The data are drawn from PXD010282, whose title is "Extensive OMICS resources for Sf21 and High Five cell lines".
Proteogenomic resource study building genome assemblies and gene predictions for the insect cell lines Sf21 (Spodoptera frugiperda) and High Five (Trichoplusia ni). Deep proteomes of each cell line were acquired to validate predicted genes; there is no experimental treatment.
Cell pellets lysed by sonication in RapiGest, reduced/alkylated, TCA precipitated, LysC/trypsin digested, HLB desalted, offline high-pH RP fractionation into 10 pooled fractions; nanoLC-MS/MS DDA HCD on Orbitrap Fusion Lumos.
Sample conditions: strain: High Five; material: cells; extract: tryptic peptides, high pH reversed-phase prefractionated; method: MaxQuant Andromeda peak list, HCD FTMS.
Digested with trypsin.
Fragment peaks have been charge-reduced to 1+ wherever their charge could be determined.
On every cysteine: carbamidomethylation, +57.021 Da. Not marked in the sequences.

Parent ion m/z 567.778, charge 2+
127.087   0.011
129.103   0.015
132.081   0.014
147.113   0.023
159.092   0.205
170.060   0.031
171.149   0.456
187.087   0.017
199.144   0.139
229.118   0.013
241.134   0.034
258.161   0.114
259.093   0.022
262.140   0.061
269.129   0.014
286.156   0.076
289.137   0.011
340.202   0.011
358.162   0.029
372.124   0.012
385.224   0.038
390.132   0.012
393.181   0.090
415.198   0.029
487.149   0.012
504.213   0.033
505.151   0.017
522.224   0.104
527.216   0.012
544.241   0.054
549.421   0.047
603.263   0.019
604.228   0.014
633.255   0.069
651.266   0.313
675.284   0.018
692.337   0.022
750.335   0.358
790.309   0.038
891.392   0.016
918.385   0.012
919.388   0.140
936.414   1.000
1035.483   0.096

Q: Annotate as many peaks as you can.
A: y1-H2O = 129.103; y1 = 147.113; imm. W = 159.092; a2 = 171.149; b2 = 199.144; int VE = 229.118; int VW-CO = 258.161; int EE = 259.093; y2 = 262.140; int VW = 286.156; int VEE = 358.162; int EEM-H2O = 372.124; b3 = 385.224; int EEM = 390.132; y3 = 393.181; int WVE = 415.198; y4-H2O = 504.213; y4 = 522.224; int WVEE = 544.241; y5-H2O = 633.255; y5 = 651.266; y6 = 750.335; y7-NH3 = 919.388; y7 = 936.414; y8 = 1035.483

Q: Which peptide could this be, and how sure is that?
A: VVWVEEMDK, probability 99%

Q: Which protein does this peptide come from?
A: RNA helicase (LOC118262446, A0A9R0EEX5, Spodoptera frugiperda), residues 491 to 499; number of other genes with the same peptide: 2.